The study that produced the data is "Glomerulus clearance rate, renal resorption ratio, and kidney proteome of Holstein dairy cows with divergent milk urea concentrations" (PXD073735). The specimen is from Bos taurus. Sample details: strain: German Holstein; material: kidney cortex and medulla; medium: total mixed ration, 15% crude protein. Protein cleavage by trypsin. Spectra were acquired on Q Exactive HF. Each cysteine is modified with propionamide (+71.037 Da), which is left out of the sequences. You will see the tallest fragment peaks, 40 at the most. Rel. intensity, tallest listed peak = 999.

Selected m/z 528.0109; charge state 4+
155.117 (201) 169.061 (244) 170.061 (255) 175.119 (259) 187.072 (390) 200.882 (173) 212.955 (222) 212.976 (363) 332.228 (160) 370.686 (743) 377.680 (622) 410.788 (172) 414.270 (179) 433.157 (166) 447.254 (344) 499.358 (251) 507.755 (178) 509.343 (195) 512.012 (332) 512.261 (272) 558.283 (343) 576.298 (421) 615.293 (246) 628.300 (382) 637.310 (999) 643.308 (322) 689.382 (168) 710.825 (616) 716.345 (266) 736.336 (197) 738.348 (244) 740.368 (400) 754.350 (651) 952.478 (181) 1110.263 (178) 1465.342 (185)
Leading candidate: RGQTCVVHYTGM(+15.99)LEDGKK
P(correct): 90%
Mass error: +0.1 ppm | Matched intensity: 36% | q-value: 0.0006 | From protein: Peptidyl-prolyl cis-trans isomerase FKBP1A (FKBP1A, P18203) | Protein's organism: Bos taurus | Measured neutral mass: 2108.014 Da
Matched peaks: 332.228 is y3, 447.254 is y4, 512.012 is precursor-CH4SO++++, 512.261 is precursor-CH4SO++++ M+1, 576.298 is y5, 628.300 is b11-H2O++, 637.310 is b11++, 689.382 is y6, 710.825 is b12++, 716.345 is b6, 952.478 is b8